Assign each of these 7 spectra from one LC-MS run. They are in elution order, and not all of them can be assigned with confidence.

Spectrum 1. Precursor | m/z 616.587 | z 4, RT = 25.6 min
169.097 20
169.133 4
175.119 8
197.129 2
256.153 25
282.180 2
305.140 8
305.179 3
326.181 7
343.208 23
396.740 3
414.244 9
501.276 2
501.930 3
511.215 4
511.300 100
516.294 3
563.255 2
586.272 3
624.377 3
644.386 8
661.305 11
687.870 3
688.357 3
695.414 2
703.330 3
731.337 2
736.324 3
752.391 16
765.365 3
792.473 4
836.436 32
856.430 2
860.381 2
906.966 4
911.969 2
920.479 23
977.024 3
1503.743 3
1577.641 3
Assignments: y1 +R 175.119, y3 +PA 343.208, y4 +A 414.244, y5 +P 511.300, y5++ 256.153, y6 +L 624.377, y7 +A 695.414, y8 +P 792.473, y8++ 396.740, b6 644.386, b13++ 687.870, b14++ +E 752.391, b14+++ 501.930, b16++ +PA 836.436, b18++ +PA 920.479, b19++ +L 977.024, y3-NH3 326.181, b18-NH3++ 911.969, PA internal 169.097, ALP internal 282.180, PPHAL internal 516.294, PAHQE internal 563.255
Putative IDs:
* KPPHALPAEPAHQEPAPALPAPAR (prob. 90%)
Calculated monoisotopic mass: 2462.3183 Da
Matched intensity: 82%
Bonds covered: 10 of 23

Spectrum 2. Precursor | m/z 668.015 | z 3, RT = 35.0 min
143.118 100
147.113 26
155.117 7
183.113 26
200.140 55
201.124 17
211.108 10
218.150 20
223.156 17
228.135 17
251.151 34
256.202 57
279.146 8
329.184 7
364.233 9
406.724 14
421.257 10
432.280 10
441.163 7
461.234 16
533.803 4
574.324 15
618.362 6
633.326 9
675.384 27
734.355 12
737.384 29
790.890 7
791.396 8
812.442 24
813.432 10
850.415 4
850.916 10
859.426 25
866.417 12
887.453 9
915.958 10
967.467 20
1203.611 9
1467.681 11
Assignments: y1 +K 147.113, y4 +ATL 432.280, y5 +W 618.362, y6 +G 675.384, y7 +H 812.442, y7++ 406.724, y10 +EYV 1203.611, y15++ 887.453, b2 +NL 228.135, y6-H2O++ 329.184, b2-NH3 211.108, a2 200.140
Putative IDs:
* NLNNDKVEYVHGWATLK at M+1 (prob. 90%)
Calculated monoisotopic mass: 2000.0116 Da
Matched intensity: 29%
Bonds covered: 7 of 16

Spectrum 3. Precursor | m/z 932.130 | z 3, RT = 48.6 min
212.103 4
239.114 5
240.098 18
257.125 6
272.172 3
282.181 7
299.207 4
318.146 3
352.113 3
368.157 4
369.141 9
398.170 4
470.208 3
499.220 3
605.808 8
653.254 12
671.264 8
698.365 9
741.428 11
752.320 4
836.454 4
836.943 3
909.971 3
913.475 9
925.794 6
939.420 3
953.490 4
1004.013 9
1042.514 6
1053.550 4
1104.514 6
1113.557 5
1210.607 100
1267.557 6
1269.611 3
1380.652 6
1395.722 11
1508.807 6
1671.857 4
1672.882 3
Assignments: y2 +PR 272.172, y7 741.428, y9 +GD 913.475, y10 +E 1042.514, y11 +A 1113.557, y12 +P 1210.607, y12++ 605.808, b2 +QQ 257.125, b2-H2O 239.114, b2-NH3 240.098, b3-H2O 368.157, b3-NH3 369.141, b6-NH3 671.264, b11-H2O 1267.557, b12-H2O 1380.652, SFY internal 398.170, TSFY internal 499.220
Putative IDs:
* QQESNTVTSFYLK[+58.0055]PAEGDTTGPLPR (prob. 40%)
* something unlisted (prob. 60%)

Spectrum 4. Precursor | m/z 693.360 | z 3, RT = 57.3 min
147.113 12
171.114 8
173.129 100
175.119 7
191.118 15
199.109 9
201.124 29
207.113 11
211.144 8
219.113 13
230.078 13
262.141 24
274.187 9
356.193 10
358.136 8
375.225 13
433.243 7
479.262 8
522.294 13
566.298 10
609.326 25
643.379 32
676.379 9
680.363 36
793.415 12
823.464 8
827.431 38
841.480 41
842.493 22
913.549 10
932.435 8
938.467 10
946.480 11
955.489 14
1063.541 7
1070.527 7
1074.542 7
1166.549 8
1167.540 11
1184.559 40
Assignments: y1 +K 147.113, y5 433.243, y7 +PL 643.379, y9 +PT 841.480, b6 479.262, b11 1074.542, y2-NH3 201.124, y9-H2O 823.464, PPVGQS internal 566.298
Putative IDs:
* GAPPVGQSPPWYPTPLGGTAK (prob. 90%)
Calculated monoisotopic mass: 2077.0633 Da
Matched intensity: 23%
Bonds covered: 6 of 20

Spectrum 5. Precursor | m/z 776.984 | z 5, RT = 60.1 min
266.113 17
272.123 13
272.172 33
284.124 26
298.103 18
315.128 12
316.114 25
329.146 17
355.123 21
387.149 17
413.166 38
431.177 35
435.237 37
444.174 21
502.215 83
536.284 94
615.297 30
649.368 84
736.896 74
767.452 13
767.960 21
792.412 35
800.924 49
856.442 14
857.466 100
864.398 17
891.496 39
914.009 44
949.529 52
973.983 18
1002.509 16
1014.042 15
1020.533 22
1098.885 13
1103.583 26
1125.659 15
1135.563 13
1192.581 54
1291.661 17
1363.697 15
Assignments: none
Putative IDs: none found

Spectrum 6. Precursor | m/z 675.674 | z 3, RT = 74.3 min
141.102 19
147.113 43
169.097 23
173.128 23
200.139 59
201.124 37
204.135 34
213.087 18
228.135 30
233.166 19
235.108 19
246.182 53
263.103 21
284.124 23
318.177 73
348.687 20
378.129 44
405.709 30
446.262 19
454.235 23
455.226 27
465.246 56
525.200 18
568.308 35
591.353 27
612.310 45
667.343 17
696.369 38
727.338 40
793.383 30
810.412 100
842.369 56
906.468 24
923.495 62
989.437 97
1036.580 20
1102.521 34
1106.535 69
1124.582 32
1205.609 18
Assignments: none
Putative IDs: unknown

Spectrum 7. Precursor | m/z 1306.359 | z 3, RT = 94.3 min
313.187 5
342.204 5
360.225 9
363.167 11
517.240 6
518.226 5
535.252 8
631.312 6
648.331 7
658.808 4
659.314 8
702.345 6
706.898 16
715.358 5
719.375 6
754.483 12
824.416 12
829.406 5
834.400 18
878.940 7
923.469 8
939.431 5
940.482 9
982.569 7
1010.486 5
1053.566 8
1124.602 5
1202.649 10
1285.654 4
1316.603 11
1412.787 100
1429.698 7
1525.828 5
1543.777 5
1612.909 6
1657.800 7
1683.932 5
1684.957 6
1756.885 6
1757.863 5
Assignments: y4 360.225, y8 754.483, y10 +NN 982.569, y12 +GY 1202.649, y14 +PL 1412.787, y14++ 706.898, y16 +SI 1612.909, y17 +A 1683.932, b5 535.252, b6 +I 648.331, b7 +A 719.375, b8 +D 834.400, b13 1316.603, b14 +L 1429.698, b16 +LD 1657.800, b17 +V 1756.885, b5-H2O 517.240, b5-NH3 518.226, b6-NH3 631.312, b7-NH3 702.345, AQI internal 313.187, LLD internal 342.204, YAQ internal 363.167, PLGYNN internal 659.314
Putative IDs:
* SIGNYIADPDGNVLLDVYAQIASIPLGYNNPALIAAAK at M+2 (prob. 85%)
* something unlisted (prob. 15%)
Calculated monoisotopic mass: 3914.0466 Da
Matched intensity: 74%
Bonds covered: 15 of 37

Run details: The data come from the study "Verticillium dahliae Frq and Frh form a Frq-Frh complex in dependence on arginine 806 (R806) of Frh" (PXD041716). The sample derives from Verticillium dahliae JR2. Mycelia grown 2 days in simulated xylem medium in light; GFP-trap pull-down; chloroform-methanol extraction; trypsin digestion with RapiGest; StageTip cleanup; LC-MS/MS on Q Exactive HF (HCD); MaxQuant/Perseus label-free analysis. Experimental condition: strain: JR2; material: mycelium; medium: simulated xylem medium (liquid); time: 2 days. Digestion was done with trypsin. Spectra were acquired by HCD fragmentation; the instrument was Q Exactive HF.